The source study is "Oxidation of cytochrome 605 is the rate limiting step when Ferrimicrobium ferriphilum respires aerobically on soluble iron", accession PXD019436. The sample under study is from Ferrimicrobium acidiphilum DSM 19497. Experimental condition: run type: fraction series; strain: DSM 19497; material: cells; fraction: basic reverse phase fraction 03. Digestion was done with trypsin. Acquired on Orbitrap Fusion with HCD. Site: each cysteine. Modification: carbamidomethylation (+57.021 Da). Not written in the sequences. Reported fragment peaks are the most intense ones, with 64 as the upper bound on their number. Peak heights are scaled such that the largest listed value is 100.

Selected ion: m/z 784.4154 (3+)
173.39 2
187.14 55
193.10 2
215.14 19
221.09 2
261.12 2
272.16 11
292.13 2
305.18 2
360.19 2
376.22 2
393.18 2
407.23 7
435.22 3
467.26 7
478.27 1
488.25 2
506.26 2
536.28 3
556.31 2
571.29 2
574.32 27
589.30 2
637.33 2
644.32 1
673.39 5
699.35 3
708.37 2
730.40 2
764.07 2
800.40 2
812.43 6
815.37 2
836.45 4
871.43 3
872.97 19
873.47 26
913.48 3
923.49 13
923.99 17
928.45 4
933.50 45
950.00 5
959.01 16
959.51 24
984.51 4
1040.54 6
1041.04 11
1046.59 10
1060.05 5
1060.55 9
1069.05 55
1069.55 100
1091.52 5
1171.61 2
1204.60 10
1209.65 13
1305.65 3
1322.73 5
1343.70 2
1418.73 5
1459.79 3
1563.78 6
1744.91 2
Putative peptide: TLGYATPSTHLYLPYVPTAGTK (prob. 99%)
PTMs: none; Formula: C110H167N25O32; Precursor error: +1.5 ppm; Backbone bonds with an ion: 15 of 21; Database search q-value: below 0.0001; Protein: IgGFc-binding protein N-terminal domain-containing protein (FEAC_00790, A0A0D8FYY6); Location: 225-246; Organism: Ferrimicrobium acidiphilum; Precursor neutral mass: 2350.224 Da
Peak annotations:
187.14 a2
193.10 internal-GY-CO
215.14 b2
221.09 internal-GY
261.12 internal-PY
272.16 b3
292.13 internal-GYA
305.18 y3
360.19 internal-PYV
376.22 y4
393.18 internal-GYAT
407.23 a4
435.22 b4
467.26 y9^2
478.27 a5
488.25 b5-H2O
506.26 b5
536.28 internal-PSTHL
556.31 y6-H2O
574.32 y6
589.30 b6-H2O
644.32 b12-H2O^2
673.39 y7
699.35 internal-PSTHLY
730.40 y13^2
836.45 y8
872.97 y16^2
873.47 y16^2 M+1
923.49 y17^2
923.99 y17^2 M+1
933.50 y9
950.00 y18-H2O^2
959.01 y18^2
959.51 y18^2 M+1
1040.54 y19^2
1041.04 y19^2 M+1
1046.59 y10
1060.05 y20-H2O^2
1060.55 y20-NH3^2
1069.05 y20^2
1069.55 y20^2 M+1
1209.65 y11
1305.65 b12
1322.73 y12
1418.73 b13
1459.79 y13